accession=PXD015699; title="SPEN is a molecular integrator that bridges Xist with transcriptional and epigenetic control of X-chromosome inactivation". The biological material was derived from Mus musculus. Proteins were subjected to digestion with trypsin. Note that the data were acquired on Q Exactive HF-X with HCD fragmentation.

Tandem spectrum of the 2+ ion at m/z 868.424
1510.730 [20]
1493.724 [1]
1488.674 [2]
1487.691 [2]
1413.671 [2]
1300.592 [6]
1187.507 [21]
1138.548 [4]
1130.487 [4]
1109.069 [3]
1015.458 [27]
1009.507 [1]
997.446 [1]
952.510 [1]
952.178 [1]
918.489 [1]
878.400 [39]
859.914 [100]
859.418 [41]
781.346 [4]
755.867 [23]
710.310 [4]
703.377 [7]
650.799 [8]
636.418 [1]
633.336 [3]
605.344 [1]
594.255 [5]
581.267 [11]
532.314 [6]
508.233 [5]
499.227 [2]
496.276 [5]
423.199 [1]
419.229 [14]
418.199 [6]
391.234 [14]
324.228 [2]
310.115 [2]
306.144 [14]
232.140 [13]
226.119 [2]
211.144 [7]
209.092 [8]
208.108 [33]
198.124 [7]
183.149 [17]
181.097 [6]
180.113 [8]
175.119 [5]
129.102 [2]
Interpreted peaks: 175.119 = y1+ | 183.149 = internal PL-CO | 198.124 = a2+ | 208.108 = b2-H2O+ | 209.092 = b2-NH3+ | 211.144 = internal PL | 226.119 = b2+ | 232.140 = y2+ | 306.144 = b3-NH3+ | 310.115 = internal GDH | 324.228 = internal PLL | 419.229 = b4-NH3+ | 423.199 = internal LGDH | 496.276 = internal PLLGD | 499.227 = y9-H2O++ | 508.233 = y9++ | 532.314 = b5-NH3+ | 581.267 = y5+ | 594.255 = y11++ | 633.336 = internal PLLGDH | 650.799 = y12++ | 703.377 = b7-H2O+ | 710.310 = y6+ | 755.867 = y14++ | 781.346 = y7+ | 859.418 = p-H2O++ | 859.914 = p-NH3++ | 878.400 = y8+ | 997.446 = y9-H2O+ | 1009.507 = b10-NH3+ | 1015.458 = y9+ | 1130.487 = y10+ | 1138.548 = b11-NH3+ | 1187.507 = y11+ | 1300.592 = y12+ | 1413.671 = y13+ | 1487.691 = b14-NH3+ | 1510.730 = y14+
Best match: QPPLLGDHPAEYGEGR
Posterior probability: 0.99
Mods: none
Formula: C76H114N22O25
Explained intensity: 91%
Bonds covered: 12 of 15
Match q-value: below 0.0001
Protein match: Heterogeneous nuclear ribonucleoprotein L (Hnrnpl, G5E924)
Residues: 295-310
Residues the ladder does not order: Q1-P2, Y12-E14